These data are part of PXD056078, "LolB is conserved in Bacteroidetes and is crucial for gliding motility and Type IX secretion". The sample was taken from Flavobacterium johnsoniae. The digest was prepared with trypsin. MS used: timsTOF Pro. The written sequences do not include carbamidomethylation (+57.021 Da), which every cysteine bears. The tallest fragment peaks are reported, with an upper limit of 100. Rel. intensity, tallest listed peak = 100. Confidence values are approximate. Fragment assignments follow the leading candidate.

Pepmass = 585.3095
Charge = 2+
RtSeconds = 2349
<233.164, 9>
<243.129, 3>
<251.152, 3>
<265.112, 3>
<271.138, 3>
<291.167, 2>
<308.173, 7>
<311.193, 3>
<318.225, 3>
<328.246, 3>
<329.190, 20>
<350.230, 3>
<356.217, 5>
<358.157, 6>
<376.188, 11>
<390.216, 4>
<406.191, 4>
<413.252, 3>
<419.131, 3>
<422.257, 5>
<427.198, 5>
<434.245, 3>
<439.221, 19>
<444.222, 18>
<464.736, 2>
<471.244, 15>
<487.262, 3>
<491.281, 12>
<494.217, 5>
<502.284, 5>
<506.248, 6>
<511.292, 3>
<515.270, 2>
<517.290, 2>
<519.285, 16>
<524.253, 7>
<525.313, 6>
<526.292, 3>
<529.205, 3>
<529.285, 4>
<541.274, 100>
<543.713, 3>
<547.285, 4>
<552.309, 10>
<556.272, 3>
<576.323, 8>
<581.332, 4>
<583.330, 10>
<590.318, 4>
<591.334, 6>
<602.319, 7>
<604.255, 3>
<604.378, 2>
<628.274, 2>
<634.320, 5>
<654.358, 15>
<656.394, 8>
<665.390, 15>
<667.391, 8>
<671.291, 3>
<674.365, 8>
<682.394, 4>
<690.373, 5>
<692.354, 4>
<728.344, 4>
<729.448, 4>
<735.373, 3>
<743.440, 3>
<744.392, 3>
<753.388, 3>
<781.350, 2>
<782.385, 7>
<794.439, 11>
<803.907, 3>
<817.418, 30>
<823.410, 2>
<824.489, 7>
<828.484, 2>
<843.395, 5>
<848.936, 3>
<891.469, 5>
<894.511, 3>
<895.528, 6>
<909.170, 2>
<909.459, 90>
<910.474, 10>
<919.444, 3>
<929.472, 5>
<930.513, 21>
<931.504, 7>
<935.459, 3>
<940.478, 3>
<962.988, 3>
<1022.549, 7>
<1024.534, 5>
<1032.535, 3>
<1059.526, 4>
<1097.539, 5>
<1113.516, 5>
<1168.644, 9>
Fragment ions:
mz,ion
233.164,a2
356.217,int. EIL
376.188,b3
439.221,y3
471.244,int. IDEI
519.285,int. EILY
552.309,y4
665.390,y5
794.439,y6
909.459,y7
1022.549,y8
Possible peptides:
* FIDEILYEK	near certain, 99%
Modified residues: none; Molecular formula: C56H84N10O17; Bonds covered: 6 of 8; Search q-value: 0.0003; Order not shown by the fragments: Y7-K9